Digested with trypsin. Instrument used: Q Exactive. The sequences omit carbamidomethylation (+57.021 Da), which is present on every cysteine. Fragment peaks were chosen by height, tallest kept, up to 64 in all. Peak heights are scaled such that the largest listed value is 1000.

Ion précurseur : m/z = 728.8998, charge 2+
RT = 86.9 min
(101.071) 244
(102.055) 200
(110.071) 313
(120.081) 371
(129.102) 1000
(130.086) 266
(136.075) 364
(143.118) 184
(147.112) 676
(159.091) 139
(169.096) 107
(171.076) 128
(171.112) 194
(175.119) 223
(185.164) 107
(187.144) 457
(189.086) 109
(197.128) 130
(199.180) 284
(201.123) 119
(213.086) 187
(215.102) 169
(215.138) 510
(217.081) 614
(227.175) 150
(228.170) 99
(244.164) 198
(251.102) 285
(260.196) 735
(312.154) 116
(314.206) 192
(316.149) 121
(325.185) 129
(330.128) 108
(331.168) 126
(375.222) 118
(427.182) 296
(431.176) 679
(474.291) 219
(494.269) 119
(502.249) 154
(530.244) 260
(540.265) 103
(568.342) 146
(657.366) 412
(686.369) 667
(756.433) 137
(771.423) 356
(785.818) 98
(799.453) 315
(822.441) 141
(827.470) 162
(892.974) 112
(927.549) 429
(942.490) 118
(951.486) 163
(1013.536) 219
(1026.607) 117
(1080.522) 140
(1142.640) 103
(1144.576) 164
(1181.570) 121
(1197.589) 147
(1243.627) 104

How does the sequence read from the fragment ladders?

The precursor at m/z 728.8998 with charge 2+ has a neutral mass of 1455.785 Da.

y-ion ladder, read starting at the C-terminus, from H2O plus a proton (19.018):
y1 147.112: +128.094 = K
y2 260.196: +113.084 = L/I
y3 375.222: +115.026 = D
y4 474.291: +99.069 = V
y6 686.369: +212.078 = a mass that would fit D + P
y7 799.453: +113.084 = L/I
y8 927.549: +128.096 = K
y9 1026.607: +99.058 = V
Step from the last y ion to MH+: 430.19 = a stretch of undetermined residues

Series: b; read from: N-terminus; start: a proton (1.007):
b2 217.081: +216.074 = a mass that would fit D + T, or E + S
b3 316.149: +99.068 = V
b4 431.176: +115.027 = D
b5 530.244: +99.068 = V
b7 771.423: +241.179 = a mass that would fit K + L/I
b 1197.589: +426.166 = a stretch of undetermined residues
From the last b ion up to MH+ less water: 241.19 = a mass that would fit K + L/I

Sequence with mass gaps: [216.074 Da]VDVKL[212.078 Da]VDLK. I and L are not distinguished.

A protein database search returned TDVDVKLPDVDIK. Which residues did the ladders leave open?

Gap 216.074 -> TD (216.075)
Gap 212.078 -> PD (212.080)
Peptide mass: 1455.782 Da (calculated).

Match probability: 99%
Peak annotations:
y1-H2O: 129.102
y2: 260.196
b4: 431.176
y1: 147.112
y6: 686.369
b2: 217.081
y8: 927.549
b7: 771.423
y7: 799.453
internal PDVD: 427.182
y1-NH3: 130.086
b5: 530.244
y4: 474.291
a5: 502.249
b11: 1197.589
b3: 316.149
y3: 375.222
y9: 1026.607
internal PDV: 312.154
a2: 189.086
internal DVD: 330.128
internal PDVDI: 540.265